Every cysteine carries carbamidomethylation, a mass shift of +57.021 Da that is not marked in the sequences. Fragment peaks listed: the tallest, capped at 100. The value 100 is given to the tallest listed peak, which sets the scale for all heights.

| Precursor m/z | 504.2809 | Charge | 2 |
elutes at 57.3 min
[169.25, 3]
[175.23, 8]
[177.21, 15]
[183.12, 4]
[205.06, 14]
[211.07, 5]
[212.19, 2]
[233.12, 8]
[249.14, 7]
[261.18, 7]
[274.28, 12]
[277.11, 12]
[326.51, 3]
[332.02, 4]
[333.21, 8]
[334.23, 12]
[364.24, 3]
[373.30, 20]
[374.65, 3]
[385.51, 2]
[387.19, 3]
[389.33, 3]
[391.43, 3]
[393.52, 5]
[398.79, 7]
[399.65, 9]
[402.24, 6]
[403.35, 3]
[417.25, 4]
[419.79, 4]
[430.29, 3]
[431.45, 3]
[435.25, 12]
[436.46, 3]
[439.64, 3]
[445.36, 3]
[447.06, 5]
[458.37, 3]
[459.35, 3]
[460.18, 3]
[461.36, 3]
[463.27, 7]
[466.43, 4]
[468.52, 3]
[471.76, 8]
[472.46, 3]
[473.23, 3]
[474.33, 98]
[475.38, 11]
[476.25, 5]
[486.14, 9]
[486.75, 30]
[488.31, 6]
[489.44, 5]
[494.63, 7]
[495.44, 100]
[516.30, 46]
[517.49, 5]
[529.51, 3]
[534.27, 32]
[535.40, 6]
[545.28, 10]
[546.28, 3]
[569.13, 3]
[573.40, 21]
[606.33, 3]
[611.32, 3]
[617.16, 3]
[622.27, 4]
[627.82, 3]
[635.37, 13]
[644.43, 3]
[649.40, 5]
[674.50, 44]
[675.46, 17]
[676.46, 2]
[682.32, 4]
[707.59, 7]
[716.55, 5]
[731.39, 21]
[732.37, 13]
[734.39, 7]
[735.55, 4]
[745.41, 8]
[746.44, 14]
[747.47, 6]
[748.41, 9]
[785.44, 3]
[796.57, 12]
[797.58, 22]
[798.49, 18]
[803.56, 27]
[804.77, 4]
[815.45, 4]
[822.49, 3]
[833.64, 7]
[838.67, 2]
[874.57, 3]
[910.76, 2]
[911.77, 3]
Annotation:
175.23 → y1
274.28 → y2
373.30 → y3
474.33 → y4
573.40 → y5
674.50 → y6
803.56 → y7
205.06 → b2
334.23 → b3
435.25 → b4
534.27 → b5
635.37 → b6
734.39 → b7
417.25 → b4-H2O
516.30 → b5-H2O
815.45 → b8-H2O
177.21 → a2
495.44 → prec-H2O²⁺
475.38 → y4 iso1
517.49 → b5-H2O iso1
535.40 → b5 iso1
675.46 → y6 iso1
735.55 → b7 iso1
Possible sequences:
- GFETVTVVR (0.99)
Mods: none
From protein: Pirin family protein (MXAN_2232, Q1DA70)
Species: Myxococcus xanthus
Observed mass: 1006.547 Da

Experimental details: Biological source: Myxococcus xanthus DK 1622. Colony cells at interaction zone scraped from CTT agar, sonicated in PBS, reduced/alkylated, filter desalted, trypsin in-solution digest, ZipTip C18; nano-LC C18 (Reprosil) 120 min gradient, LTQ Orbitrap Velos Pro, DDA top10 CID. Conditions of this sample: strain: DK1622; material: colony cells from interaction zone; medium: CTT agar (1.5%); pairing: wild type with wild type (non-boundary); genotype: wild type. The proteins were cleaved with trypsin. Spectra from LTQ Orbitrap Velos, fragmentation method CID. Fragment masses are of low resolution, good to about 0.5 m/z.